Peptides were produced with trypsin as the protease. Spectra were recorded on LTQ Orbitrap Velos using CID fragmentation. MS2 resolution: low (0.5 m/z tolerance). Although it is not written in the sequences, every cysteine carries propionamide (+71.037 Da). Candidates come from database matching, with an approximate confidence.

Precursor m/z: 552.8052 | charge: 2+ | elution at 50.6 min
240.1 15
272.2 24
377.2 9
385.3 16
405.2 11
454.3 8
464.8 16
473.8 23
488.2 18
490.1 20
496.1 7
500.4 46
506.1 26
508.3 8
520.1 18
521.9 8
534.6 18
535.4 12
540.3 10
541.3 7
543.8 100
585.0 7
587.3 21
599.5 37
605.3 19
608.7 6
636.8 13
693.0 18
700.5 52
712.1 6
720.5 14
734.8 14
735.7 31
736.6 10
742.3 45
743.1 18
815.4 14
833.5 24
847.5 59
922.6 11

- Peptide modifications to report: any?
  No, none to report.

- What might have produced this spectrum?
  GTVFTVDLPR - 99%

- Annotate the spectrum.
  272.2 is y2; 385.3 is y3; 500.4 is y4; 599.5 is y5; 700.5 is y6; 847.5 is y7; 473.8 is y8²⁺; 405.2 is b4; 605.3 is b6; 720.5 is b7; 833.5 is b8; 240.1 is b3-H2O; 488.2 is b5-H2O; 587.3 is b6-H2O; 815.4 is b8-H2O; 543.8 is precursor-H2O²⁺